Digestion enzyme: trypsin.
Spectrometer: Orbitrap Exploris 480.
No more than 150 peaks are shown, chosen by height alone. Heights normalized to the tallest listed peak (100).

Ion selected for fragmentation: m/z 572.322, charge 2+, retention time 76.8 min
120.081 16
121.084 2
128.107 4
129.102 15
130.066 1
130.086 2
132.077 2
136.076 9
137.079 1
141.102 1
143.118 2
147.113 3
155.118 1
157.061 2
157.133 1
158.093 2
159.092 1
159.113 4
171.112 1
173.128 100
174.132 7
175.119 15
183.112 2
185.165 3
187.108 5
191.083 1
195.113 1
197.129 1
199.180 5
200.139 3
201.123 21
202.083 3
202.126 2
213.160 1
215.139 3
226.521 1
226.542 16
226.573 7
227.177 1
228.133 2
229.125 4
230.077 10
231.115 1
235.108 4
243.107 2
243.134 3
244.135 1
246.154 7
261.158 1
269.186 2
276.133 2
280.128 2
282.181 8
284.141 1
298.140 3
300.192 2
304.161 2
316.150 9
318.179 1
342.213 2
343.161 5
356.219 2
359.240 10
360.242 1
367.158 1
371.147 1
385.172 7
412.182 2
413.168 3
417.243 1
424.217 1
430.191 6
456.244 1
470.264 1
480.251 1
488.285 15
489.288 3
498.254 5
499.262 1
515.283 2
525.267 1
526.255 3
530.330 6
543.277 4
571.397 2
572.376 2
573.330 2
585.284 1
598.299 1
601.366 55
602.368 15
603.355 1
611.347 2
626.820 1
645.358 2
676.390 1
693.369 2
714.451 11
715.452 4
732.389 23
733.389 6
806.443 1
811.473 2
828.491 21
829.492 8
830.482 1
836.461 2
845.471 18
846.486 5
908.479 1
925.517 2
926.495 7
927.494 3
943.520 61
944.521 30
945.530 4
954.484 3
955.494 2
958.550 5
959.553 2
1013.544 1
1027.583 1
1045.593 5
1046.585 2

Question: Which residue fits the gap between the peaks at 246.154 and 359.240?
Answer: A residue mass of 113.084, that of leucine or isoleucine (L/I), matches the observed gap of 113.086.

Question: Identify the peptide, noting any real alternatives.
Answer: SIN[Deamidated]NILEIAR, probability 0.99

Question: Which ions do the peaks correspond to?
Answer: 158.093 (y1-17); 173.128 (a2); 174.132 (a2 iso1); 175.119 (y1); 183.112 (b2-18); 199.180 (IL-28 internal); 200.139 (NI-28 internal); 201.123 (b2); 202.083 (N[Deamidated]N-28 internal); 202.126 (b2 iso1); 215.139 (LE-28 internal); 227.177 (IL internal); 228.133 (NI internal); 230.077 (N[Deamidated]N internal); 243.134 (LE internal); 244.135 (LE internal iso1); 246.154 (y2); 298.140 (b3-18); 316.150 (b3); 342.213 (y3-17); 343.161 (IN[Deamidated]N internal); 356.219 (ILE internal); 359.240 (y3); 360.242 (y3 iso1); 412.182 (b4-18); 413.168 (b4-17); 430.191 (b4); 456.244 (IN[Deamidated]NI internal); 488.285 (y4); 489.288 (y4 iso1); 515.283 (a5); 525.267 (b5-18); 526.255 (b5-17); 543.277 (b5); 601.366 (y5); 602.368 (y5 iso1); 714.451 (y6); 715.452 (y6 iso1); 811.473 (y7-17); 828.491 (y7); 829.492 (y7 iso1); 925.517 (y8-18); 926.495 (y8-17); 927.494 (y8-17 iso1); 943.520 (y8); 944.521 (y8 iso1); 945.530 (y8 iso2)

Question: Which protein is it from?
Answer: Ferritin (Ferpe_0764, H9UBI8), residues 99 to 108.

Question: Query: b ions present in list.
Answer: b2, b3, b4 and b5.